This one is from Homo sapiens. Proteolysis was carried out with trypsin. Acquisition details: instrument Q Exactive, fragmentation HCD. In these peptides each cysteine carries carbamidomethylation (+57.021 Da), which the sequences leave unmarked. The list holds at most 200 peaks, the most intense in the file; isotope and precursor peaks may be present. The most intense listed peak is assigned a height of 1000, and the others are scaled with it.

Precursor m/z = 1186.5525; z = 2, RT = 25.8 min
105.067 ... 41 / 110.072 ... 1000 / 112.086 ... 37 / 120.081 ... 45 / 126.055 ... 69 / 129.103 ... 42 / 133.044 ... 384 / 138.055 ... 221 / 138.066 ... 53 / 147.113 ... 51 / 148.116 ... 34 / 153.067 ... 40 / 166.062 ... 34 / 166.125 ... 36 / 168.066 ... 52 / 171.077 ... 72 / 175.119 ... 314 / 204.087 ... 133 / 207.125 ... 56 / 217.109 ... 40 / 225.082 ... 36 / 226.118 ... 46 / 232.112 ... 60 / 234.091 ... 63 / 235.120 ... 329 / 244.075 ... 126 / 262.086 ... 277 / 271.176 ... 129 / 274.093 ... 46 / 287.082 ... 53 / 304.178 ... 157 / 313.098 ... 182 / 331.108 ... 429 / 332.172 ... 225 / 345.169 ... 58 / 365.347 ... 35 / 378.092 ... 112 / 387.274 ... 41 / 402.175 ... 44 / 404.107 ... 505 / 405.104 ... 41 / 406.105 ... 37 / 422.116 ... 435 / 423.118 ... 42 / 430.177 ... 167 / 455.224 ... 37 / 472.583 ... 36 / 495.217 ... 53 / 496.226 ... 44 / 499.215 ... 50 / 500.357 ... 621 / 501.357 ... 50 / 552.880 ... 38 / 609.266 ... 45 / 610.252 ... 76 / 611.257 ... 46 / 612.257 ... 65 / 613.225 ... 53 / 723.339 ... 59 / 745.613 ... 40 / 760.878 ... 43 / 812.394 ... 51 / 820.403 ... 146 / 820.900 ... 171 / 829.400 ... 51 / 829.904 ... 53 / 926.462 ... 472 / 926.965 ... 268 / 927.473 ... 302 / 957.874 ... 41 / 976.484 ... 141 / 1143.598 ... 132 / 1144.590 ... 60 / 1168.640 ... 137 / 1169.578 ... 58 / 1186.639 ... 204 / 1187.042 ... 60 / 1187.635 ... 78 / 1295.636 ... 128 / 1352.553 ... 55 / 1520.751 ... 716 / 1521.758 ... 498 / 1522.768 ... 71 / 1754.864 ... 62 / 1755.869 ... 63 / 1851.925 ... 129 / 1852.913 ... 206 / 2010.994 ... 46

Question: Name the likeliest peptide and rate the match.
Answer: CTCVPPHPQTAFCNSDLVIR
How sure: very high
Next best: none in contention

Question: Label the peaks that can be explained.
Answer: immonium H 110.07, immonium R-NH3 112.09, immonium F 120.08, a1 133.04, y1 175.12, internal PH-CO 207.13, internal PQ 226.12, a2 234.09, internal PH 235.12, b2-H2O 244.08, b2 262.09, y2-NH3 271.18, internal PPH 332.17, y3 387.27, b3-H2O 404.11, b3 422.12, b3 isotope 423.12, y4 500.36, y4 isotope 501.36, y13^2 760.88, y14-H2O^2 820.40, y14-NH3^2 820.90, y14^2 829.40, y14^2 isotope 829.90, y16^2 926.46, y16^2 isotope 926.97, y16^2 2nd isotope 927.47, y8 976.48, y11 1295.64, y13 1520.75, y13 isotope 1521.76, y13 2nd isotope 1522.77, y15 1754.86, y15 isotope 1755.87, y16 1851.93, y16 isotope 1852.91